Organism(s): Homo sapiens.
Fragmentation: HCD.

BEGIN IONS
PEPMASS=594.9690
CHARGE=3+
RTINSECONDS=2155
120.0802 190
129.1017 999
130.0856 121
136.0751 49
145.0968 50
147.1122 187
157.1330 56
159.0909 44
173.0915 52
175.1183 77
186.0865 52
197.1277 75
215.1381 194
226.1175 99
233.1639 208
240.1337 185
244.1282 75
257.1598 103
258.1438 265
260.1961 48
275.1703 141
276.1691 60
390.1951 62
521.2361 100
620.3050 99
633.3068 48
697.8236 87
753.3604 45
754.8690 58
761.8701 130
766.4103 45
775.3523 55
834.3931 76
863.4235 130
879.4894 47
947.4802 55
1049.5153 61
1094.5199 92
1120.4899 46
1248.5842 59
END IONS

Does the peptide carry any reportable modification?
No modification to report.

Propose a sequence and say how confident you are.
LFKESESVDKVMDQK
Assignment confidence: 0.99

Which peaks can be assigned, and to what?
120.0802 immonium F; 129.1017 y1-H2O; 130.0856 y1-NH3; 147.1122 y1; 233.1639 a2; 244.1282 DK internal; 257.1598 y2-H2O; 258.1438 y2-NH3; 275.1703 y2; 276.1691 FK internal; 390.1951 y3; 521.2361 y4; 620.3050 y5; 633.3068 y11^2+; 697.8236 y12^2+; 753.3604 y13-NH3^2+; 754.8690 b13^2+; 761.8701 y13^2+; 863.4235 y7; 1049.5153 y9

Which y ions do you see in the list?
y1, y2, y3, y4, y5, y7, y9, y11, y12 and y13.

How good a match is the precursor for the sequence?
Compared with the calculated m/z (594.9696), the error amounts to -1.0 ppm.